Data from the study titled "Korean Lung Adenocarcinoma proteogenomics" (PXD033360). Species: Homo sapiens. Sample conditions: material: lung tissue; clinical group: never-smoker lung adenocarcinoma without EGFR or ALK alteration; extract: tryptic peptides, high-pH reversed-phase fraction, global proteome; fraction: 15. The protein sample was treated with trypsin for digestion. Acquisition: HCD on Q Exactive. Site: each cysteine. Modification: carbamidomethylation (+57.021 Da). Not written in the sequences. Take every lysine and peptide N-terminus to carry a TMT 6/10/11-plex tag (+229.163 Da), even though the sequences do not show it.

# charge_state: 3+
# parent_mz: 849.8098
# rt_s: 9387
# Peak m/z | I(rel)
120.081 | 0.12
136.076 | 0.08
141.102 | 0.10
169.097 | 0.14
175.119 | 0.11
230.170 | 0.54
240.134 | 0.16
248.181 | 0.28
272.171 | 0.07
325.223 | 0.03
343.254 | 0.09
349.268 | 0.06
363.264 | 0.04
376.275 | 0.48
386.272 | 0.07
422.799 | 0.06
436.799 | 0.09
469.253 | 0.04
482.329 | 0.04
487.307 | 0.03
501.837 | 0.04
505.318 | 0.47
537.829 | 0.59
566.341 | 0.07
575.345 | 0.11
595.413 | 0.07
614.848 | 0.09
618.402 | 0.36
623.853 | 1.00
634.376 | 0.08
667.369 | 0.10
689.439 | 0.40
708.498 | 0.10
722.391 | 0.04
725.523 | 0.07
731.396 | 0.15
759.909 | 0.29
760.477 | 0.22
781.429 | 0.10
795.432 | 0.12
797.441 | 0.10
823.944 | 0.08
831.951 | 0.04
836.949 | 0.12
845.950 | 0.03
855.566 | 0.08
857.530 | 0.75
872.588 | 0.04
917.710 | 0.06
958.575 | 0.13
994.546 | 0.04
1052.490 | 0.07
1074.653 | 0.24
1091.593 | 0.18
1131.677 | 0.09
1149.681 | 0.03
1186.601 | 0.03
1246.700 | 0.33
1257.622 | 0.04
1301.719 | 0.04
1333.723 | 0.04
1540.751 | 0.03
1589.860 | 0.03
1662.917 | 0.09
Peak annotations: 376.275: y1 | 505.318: y2 | 618.402: y3 | 689.439: y4 | 760.477: y5 | 857.530: y6 | 958.575: y7 | 1301.719: y11 | 386.272: b1 | 725.523: b4 | 363.264: b4++ | 872.588: b5 | 436.799: b5++ | 1074.653: b7 | 537.829: b7++ | 1131.677: b8 | 566.341: b8++ | 1246.700: b9 | 623.853: b9++ | 1333.723: b10 | 667.369: b10++ | 731.396: b11++ | 759.909: b12++ | 1589.860: b13 | 795.432: b13++ | 845.950: b14++ | 487.307: y2-H2O | 482.329: b2-NH3 | 595.413: b3-NH3 | 708.498: b4-NH3 | 855.566: b5-NH3 | 614.848: b9-H2O++ | 722.391: b11-H2O++ | 836.949: b14-H2O++ | 141.102: PA-CO internal | 169.097: PA internal | 240.134: PAA internal | 120.081: imm F | 230.170: tag ion
Rank 1: RLLLFSDGN[+0.9840]SQGATPAAIEK
Estimated confidence: very high
Next best: n/a
Modifications: deamidation on N9
Monoisotopic mass: 2546.4110 Da
Precursor mass error: -1.3 ppm
Matched intensity: 80%
From protein: Collagen alpha-1(VI) chain (COL6A1, P12109)
Position in protein: 938-957
Protein's organism: Homo sapiens
Stretches of unproven order: S6-D7